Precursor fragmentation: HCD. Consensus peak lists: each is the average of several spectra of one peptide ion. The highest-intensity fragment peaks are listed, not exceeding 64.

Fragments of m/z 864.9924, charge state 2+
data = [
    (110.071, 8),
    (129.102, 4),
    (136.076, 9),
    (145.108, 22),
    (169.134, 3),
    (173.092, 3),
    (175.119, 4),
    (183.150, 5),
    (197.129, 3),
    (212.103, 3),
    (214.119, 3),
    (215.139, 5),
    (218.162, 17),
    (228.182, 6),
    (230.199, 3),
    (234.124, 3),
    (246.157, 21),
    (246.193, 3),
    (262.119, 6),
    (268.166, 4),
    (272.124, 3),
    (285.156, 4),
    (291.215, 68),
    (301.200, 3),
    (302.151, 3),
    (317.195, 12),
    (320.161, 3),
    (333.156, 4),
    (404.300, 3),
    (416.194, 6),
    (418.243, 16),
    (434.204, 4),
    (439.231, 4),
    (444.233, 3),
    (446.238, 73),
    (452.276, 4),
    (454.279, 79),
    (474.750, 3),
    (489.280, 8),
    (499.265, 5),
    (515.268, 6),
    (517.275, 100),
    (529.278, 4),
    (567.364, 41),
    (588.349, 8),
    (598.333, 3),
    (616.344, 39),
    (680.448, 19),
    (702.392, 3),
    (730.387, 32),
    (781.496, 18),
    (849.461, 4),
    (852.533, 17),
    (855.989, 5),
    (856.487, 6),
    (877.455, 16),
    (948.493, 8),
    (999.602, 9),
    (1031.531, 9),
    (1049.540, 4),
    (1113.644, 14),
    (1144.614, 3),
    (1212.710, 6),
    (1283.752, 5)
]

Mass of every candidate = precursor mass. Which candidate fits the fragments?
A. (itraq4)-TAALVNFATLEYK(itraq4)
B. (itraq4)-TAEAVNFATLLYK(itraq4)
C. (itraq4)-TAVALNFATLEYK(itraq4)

B, namely (itraq4)-TAEAVNFATLLYK(itraq4). Series b and y, matched ions: 4 for A, 19 for B and 4 for C.

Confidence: very high
Peak annotations: y1 (291.215), y2 (454.279), y3 (567.364), y4 (680.448), y5 (781.496), y6 (852.533), y7 (999.602), y8 (1113.644), y9 (1212.710), y10 (1283.752), b1 (246.157), b2 (317.195), b3 (446.238), b4 (517.275), b5 (616.344), b6 (730.387), b7 (877.455), b8 (948.493), b9 (1049.540), b4-H2O (499.265), b5-H2O (598.333), b9-H2O (1031.531), b10-H2O (1144.614), a1 (218.162), a3 (418.243), a4 (489.280), a5 (588.349), a6 (702.392), a7 (849.461), precursor-H2O++ (855.989), precursor-NH3++ (856.487), int AT (173.092), int TL-H2O (197.129), int VN (214.119), int TL (215.139), int NF-CO (234.124), int NF (262.119), int AEA (272.124), int AVN (285.156), int FAT-H2O (302.151), int FAT (320.161), int NFA (333.156), int NFAT (434.204), imm. Y (136.076), intact tag (145.108)